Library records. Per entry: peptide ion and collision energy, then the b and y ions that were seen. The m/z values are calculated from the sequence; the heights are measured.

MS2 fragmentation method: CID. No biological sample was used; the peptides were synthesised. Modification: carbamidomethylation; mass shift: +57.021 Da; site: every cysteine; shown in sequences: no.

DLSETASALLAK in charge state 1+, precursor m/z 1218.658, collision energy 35
444.318 31 y4
515.355 13 y5
546.241 5 b5
602.387 36 y6
617.278 10 b6
673.424 21 y7
704.310 9 b7
774.472 36 y8
775.347 51 b8
888.431 100 b9
903.515 13 y9
990.547 31 y10
1001.515 49 b10
1072.552 38 b11
1103.631 88 y11

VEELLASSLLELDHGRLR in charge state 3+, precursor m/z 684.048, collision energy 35
229.118 8 b2
288.203 1 y2
319.696 6 y5(2+)
358.161 7 b3
377.209 1 y6(2+)
433.751 2 y7(2+)
444.304 1 y3
471.245 7 b4
498.273 4 y8(2+)
501.326 3 y4
554.815 7 y9(2+)
584.329 11 b5
611.357 8 y10(2+)
638.385 13 y5
654.873 14 y11(2+)
655.366 18 b6
698.389 28 y12(2+)
733.907 71 y13(2+)
742.398 6 b7
753.411 2 y6
790.449 31 y14(2+)
803.920 2 b15(2+)
829.430 5 b8
846.991 42 y15(2+)
866.495 2 y7
881.970 5 b16(2+)
911.513 100 y16(2+)
938.512 3 b17(2+)
942.514 5 b9
976.034 12 y17(2+)
1055.598 1 b10

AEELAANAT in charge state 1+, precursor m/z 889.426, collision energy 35
330.130 2 b3
443.214 1 b4
447.220 3 y5
514.251 6 b5
585.288 15 b6
689.346 4 y7
699.331 17 b7
770.368 100 b8
818.389 1 y8

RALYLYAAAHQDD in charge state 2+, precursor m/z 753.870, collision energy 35
341.230 3 b3
377.130 9 y3
426.242 2 b7(2+)
461.761 1 b8(2+)
497.279 2 b9(2+)
504.293 3 b4
514.189 25 y4
565.809 24 b10(2+)
585.226 12 y5
617.377 10 b5
629.838 82 b11(2+)
640.301 3 y11(2+)
656.263 11 y6
687.352 100 b12(2+)
727.301 14 y7
780.440 19 b6
851.477 20 b7
890.364 8 y8
922.515 28 b8
993.552 79 b9
1003.448 4 y9
1130.611 36 b10
1166.511 2 y10
1350.632 1 y12

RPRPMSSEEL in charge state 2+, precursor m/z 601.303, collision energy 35
254.161 34 b2
261.145 3 y2
319.681 4 b5(2+)
363.197 4 b6(2+)
390.187 3 y3
406.713 10 b7(2+)
410.262 15 b3
471.235 68 b8(2+)
474.726 1 y8(2+)
477.219 3 y4
507.315 1 b4
523.253 3 y9(2+)
535.756 100 b9(2+)
564.251 4 y5
792.344 22 y7
941.462 3 b8
948.445 32 y8
1045.498 24 y9

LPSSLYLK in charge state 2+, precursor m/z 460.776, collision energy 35
211.144 7 b2
404.234 100 y7(2+)
423.260 1 y3
536.344 1 y4
623.376 3 y5
710.408 22 y6
807.461 14 y7

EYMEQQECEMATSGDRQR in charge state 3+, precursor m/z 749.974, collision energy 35
230.143 1 y3(2+)
293.113 5 b2
359.683 3 y6(2+)
410.207 7 y7(2+)
424.154 2 b3
445.726 9 y8(2+)
459.279 2 y3
511.246 7 y9(2+)
553.196 3 b4
575.767 5 y10(2+)
655.782 17 y11(2+)
681.255 3 b5
718.359 6 y6
720.304 57 y12(2+)
784.333 86 y13(2+)
809.313 1 b6
848.362 100 y14(2+)
912.884 78 y15(2+)
978.404 43 y16(2+)

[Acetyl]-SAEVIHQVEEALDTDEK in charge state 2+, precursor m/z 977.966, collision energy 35
276.155 4 y2
330.130 36 b3
391.182 8 y3
429.198 54 b4
460.714 3 y8(2+)
492.230 44 y4
518.259 4 b9(2+)
542.282 20 b5
574.770 2 y10(2+)
582.780 3 b10(2+)
607.257 36 y5
618.299 2 b11(2+)
679.341 38 b6
707.328 58 y12(2+)
720.341 24 y6
763.870 19 y13(2+)
791.378 43 y7
807.400 65 b7
813.404 16 y14(2+)
877.926 3 y15(2+)
904.913 4 b16(2+)
906.468 52 b8
913.444 12 y16(2+)
920.421 35 y8
1035.510 36 b9
1049.463 58 y9
1148.532 86 y10
1164.553 39 b10
1235.590 42 b11
1276.590 57 y11
1348.674 33 b12
1413.649 100 y12
1463.701 45 b13
1526.733 31 y13
1564.749 6 b14
1625.802 5 y14
1679.776 37 b15
1808.818 11 b16

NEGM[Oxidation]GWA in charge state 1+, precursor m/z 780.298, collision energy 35
244.093 2 b2
276.134 1 y2
301.114 6 b3
333.156 2 y3
448.150 30 b4
480.191 4 y4
505.171 11 b5
537.213 27 y5
666.255 8 y6
691.250 100 b6

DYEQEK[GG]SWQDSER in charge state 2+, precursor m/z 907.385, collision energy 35
279.098 3 b2
304.162 3 y2
391.194 34 y3
408.140 5 b3
506.221 33 y4
536.199 4 b4
575.268 2 y8(2+)
634.279 37 y5
639.789 2 y9(2+)
665.241 18 b5
703.818 8 y10(2+)
755.808 2 b11(2+)
768.340 11 y11(2+)
820.358 43 y6
849.871 100 y12(2+)
994.411 11 b7
1149.528 40 y8
1180.491 10 b8
1278.571 22 y9
1308.549 13 b9
1406.630 9 y10
1423.576 12 b10
1510.608 1 b11
1535.672 1 y11
1639.651 7 b12